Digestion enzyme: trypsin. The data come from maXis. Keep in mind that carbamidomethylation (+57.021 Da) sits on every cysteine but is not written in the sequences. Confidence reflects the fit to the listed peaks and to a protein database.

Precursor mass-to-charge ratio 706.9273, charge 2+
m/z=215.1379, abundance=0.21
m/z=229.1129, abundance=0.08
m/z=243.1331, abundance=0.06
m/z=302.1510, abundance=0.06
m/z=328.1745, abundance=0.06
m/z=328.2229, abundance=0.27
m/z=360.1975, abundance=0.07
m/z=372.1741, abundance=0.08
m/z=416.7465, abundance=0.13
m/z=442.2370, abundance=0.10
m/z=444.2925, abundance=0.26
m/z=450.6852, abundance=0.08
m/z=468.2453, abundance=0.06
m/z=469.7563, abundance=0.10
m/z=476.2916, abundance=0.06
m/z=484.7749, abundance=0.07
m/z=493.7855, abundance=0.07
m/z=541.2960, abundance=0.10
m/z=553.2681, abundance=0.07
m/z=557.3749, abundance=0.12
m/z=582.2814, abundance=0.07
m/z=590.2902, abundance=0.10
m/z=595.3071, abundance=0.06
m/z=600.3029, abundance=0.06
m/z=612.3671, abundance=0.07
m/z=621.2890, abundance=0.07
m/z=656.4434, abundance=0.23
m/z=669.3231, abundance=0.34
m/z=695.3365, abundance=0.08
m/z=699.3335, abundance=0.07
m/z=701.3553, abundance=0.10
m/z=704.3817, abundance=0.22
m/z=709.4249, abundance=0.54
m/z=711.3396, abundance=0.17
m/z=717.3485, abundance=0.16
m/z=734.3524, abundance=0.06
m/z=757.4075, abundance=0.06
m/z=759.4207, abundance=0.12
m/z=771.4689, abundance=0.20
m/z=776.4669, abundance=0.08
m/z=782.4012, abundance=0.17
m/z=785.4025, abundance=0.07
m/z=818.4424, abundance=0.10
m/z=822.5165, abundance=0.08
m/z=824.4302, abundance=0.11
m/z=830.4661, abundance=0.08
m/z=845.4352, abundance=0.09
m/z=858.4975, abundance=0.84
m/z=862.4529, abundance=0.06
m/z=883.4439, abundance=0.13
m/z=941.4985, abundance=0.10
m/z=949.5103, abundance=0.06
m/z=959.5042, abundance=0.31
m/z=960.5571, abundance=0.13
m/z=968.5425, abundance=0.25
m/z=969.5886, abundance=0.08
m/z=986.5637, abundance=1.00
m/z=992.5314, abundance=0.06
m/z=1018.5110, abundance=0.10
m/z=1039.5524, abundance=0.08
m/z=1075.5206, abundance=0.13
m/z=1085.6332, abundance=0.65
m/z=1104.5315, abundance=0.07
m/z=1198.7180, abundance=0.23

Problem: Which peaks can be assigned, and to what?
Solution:
215.1379 → b2
328.2229 → b3
444.2925 → y4
484.7749 → y9-H2O(2+)
493.7855 → y9(2+)
557.3749 → y5
656.4434 → y6
757.4075 → b7
771.4689 → y7
858.4975 → y8
968.5425 → y9-H2O
986.5637 → y9
1085.6332 → y10
1198.7180 → y11

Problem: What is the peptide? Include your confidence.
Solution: TLLVQSDVIGLVR (confidence 0.99)

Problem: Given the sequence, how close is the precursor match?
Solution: From the calculated m/z, 706.9272, an error of +0.1 ppm follows.

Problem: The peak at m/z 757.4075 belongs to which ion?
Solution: The ion b7 accounts for m/z 757.4075: the first 7 residues (TLLVQSD), charge 1+.

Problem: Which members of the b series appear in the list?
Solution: b2, b3 and b7.

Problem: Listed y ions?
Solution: y4, y5, y6, y7, y8, y9, y10 and y11.